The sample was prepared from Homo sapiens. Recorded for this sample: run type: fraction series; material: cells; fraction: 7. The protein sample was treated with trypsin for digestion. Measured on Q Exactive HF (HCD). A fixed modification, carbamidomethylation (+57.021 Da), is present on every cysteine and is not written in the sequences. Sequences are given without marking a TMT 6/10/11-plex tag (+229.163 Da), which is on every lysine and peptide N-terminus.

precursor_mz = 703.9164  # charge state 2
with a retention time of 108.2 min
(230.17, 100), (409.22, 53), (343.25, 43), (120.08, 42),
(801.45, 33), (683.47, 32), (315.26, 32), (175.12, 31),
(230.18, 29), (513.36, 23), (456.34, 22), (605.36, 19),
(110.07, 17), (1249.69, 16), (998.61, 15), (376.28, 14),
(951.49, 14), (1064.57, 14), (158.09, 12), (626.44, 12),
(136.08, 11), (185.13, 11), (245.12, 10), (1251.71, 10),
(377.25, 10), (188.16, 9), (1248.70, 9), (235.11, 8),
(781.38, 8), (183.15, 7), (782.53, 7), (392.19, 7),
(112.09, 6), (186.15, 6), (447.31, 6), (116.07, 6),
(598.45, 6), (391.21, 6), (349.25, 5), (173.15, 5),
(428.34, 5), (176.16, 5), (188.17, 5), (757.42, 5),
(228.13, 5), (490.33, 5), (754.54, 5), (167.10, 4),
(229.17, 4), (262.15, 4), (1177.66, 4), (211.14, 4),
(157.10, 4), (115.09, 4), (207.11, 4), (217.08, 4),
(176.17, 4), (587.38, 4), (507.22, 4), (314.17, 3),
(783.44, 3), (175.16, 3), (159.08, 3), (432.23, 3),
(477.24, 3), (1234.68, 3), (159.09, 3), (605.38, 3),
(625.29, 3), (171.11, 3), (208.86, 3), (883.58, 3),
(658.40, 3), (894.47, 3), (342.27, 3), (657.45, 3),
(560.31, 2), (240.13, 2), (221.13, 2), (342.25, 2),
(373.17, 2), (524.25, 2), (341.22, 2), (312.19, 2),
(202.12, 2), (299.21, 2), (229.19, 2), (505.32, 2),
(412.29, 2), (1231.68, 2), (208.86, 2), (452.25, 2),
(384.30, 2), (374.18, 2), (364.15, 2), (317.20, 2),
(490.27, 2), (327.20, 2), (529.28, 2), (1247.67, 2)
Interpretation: LLGLGVTDFSR
Match confidence: very high
Modifications: only the fixed ones | Formula: C61[13C]4H108N15[15N]O18 | Calculated mass: 1405.8132 Da | Precursor error: +3.6 ppm | Backbone bonds with an ion: 10 of 10 | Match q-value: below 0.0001 | Protein match: Myosin-14 (MYH14, Q7Z406) | Species: Homo sapiens
Assigned peaks: 112.09 -> imm. R-NH3, 120.08 -> imm. F, 157.10 -> internal GV, 158.09 -> y1-NH3, 171.11 -> internal LG, 175.12 -> y1, 207.11 -> internal FS-CO, 217.08 -> internal TD, 228.13 -> internal GLG, 230.17 -> intact tag, 235.11 -> internal FS, 245.12 -> y2-NH3, 262.15 -> y2, 315.26 -> a1, 327.20 -> internal GLGV, 341.22 -> internal LGLG, 343.25 -> b1, 364.15 -> internal TDF, 373.17 -> internal GVTD, 391.21 -> y3-H2O, 392.19 -> y3-NH3, 409.22 -> y3, 428.34 -> a2, 456.34 -> b2, 507.22 -> y4-NH3, 513.36 -> b3, 524.25 -> y4, 598.45 -> a4, 625.29 -> y5, 626.44 -> b4, 683.47 -> b5, 754.54 -> a6, 781.38 -> y7, 782.53 -> b6, 883.58 -> b7, 894.47 -> y8, 951.49 -> y9, 998.61 -> b8, 1064.57 -> y10